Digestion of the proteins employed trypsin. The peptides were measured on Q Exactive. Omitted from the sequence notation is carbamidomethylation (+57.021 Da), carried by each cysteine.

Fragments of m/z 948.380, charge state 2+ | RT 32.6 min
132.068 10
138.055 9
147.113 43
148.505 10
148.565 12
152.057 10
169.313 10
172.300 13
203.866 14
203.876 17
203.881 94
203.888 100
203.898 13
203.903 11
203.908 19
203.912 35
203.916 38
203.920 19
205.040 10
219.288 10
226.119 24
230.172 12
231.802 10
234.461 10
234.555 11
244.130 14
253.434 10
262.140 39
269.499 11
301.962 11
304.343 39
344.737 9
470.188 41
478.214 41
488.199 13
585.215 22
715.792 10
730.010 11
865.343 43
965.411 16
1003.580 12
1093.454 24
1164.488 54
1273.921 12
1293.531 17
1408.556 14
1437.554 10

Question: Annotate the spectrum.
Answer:
147.11 y1 +K
262.14 y2 +D
478.21 y4 +SE
865.34 y7 +EEE
1093.45 y9 +EV
1164.49 y10 +A
1293.53 y11 +E
1408.56 y12 +D
488.20 b4
244.13 y2-H2O
470.19 b4-H2O
585.22 b5-H2O

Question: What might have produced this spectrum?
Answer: EDKDDEAEVEEESEDK (confident)

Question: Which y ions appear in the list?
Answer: y1, y2, y4, y7, y9, y10, y11 and y12.

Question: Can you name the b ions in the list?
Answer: b4.

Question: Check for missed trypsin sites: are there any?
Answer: Yes: after K3 (1 in all).